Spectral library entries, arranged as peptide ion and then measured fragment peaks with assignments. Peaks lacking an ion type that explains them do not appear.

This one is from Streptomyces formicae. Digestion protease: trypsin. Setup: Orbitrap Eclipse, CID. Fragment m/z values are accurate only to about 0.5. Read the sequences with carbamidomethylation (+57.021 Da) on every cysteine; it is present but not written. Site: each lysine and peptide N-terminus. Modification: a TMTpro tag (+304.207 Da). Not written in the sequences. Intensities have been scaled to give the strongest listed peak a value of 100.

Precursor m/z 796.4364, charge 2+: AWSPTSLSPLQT
440.25	7	y4-H2O
458.25	26	y4
527.34	5	y5-H2O
545.31	20	y5
562.34	4	b2
649.36	8	b3
658.40	3	y6
746.38	3	b4
787.46	16	precursor-H2O^2+
847.50	5	b5
934.46	4	b6
943.53	5	y9
1030.56	4	y10
1047.60	40	b7
1048.52	5	b7 M+1
1116.56	2	b8-H2O
1134.64	100	b8
1135.64	13	b8 M+1
1344.80	13	b10
Match confidence: 0.99